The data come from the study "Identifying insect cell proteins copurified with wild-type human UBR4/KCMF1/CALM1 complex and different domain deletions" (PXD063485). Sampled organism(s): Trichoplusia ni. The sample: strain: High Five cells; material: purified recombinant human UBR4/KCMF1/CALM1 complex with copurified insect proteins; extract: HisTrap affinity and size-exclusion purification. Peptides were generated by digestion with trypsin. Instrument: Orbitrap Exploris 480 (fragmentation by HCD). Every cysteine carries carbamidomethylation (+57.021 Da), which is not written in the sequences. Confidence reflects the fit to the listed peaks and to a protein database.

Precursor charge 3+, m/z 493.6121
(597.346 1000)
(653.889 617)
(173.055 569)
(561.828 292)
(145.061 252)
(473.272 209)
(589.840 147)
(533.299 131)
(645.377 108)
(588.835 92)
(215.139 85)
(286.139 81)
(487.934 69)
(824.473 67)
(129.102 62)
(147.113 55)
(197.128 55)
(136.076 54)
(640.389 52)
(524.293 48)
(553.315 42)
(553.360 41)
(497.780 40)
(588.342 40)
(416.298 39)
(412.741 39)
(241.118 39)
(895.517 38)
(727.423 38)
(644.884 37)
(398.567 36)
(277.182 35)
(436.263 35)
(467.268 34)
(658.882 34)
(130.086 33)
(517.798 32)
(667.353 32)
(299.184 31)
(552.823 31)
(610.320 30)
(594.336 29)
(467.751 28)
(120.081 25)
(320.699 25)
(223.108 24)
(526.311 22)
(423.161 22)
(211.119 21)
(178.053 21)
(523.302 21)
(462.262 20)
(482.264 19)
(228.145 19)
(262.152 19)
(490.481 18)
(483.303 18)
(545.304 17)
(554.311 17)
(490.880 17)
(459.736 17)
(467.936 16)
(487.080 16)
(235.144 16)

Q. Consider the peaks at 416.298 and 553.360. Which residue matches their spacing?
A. The spacing comes out at 137.062. That corresponds to histidine (H), residue mass 137.059.

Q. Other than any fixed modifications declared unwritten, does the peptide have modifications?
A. Yes, the peptide is modified: carbamylation on the N-terminus.

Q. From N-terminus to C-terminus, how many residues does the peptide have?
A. It contains 13 residues.

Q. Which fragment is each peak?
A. 129.102 y1-H2O | 130.086 y1-NH3 | 145.061 a1 | 147.113 y1 | 173.055 b1 | 228.145 int AR | 277.182 y4(2+) | 286.139 b2 | 299.184 int AAR | 320.699 y5(2+) | 398.567 y11(3+) | 412.741 y7(2+) | 416.298 y3 | 436.263 y12(3+) | 487.934 prec-NH3(3+) | 517.798 y9-NH3(2+) | 526.311 y9(2+) | 552.823 y10-H2O(2+) | 553.315 y10-NH3(2+) | 553.360 y4 | 561.828 y10(2+) | 588.342 y11-H2O(2+) | 588.835 y11-NH3(2+) | 597.346 y11(2+) | 610.320 b11(2+) | 640.389 y5 | 644.884 y12-H2O(2+) | 645.377 y12-NH3(2+) | 653.889 y12(2+) | 727.423 y6 | 824.473 y7 | 895.517 y8

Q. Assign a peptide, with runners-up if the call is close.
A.
#1 [Carbamyl]-ELAARAPSSHRLK (confidence 90%)